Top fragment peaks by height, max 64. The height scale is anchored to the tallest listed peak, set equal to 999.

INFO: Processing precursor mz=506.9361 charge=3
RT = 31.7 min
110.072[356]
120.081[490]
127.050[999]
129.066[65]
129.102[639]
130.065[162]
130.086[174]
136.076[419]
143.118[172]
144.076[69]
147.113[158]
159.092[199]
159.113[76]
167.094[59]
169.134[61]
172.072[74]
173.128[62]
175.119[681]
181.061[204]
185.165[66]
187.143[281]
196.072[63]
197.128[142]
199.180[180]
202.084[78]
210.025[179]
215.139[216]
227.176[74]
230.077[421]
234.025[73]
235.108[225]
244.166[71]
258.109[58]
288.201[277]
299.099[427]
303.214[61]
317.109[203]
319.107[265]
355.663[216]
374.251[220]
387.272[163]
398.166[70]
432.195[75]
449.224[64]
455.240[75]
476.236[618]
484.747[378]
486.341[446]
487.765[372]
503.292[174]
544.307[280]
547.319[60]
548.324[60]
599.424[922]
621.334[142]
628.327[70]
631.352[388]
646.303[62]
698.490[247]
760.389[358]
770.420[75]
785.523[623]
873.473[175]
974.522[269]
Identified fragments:
mz,ion
175.119,y1
303.214,y2
374.251,y3
503.292,y4
631.352,y5
760.389,y6
873.473,y7
974.522,y8
487.765,y8²⁺
544.307,y9²⁺
172.072,b1
319.107,b2
432.195,b3
144.076,a1
Peptide: (+57.02)-NM(+15.99)LLTLEQEAKR - 0.90
Mods: carbamidomethylation on the N-terminus and oxidation on M2
Theoretical neutral mass: 1517.7872 Da
Precursor error: -0.5 ppm
Share of listed intensity explained: 23%
Backbone bonds with an ion: 11 of 11
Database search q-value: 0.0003
Protein: Large ribosomal subunit protein uL29m (MRPL47, Q9HD33)
Observed mass: 1517.786 Da

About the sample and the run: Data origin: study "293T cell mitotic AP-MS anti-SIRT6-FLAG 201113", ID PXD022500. In terms of species, the sample is from Homo sapiens. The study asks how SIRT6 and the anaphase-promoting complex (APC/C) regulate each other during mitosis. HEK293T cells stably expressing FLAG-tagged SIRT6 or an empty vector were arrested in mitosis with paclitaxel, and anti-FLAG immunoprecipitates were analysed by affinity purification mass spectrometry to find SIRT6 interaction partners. The sample: strain: HEK293T; material: cells; treatment: paclitaxel (mitotic arrest); time: mitosis; medium: DMEM with 10% fetal bovine serum; extract: anti-FLAG immunoprecipitation, in-gel digest. The proteins were cleaved with trypsin. Spectra were recorded on Q Exactive HF using HCD fragmentation.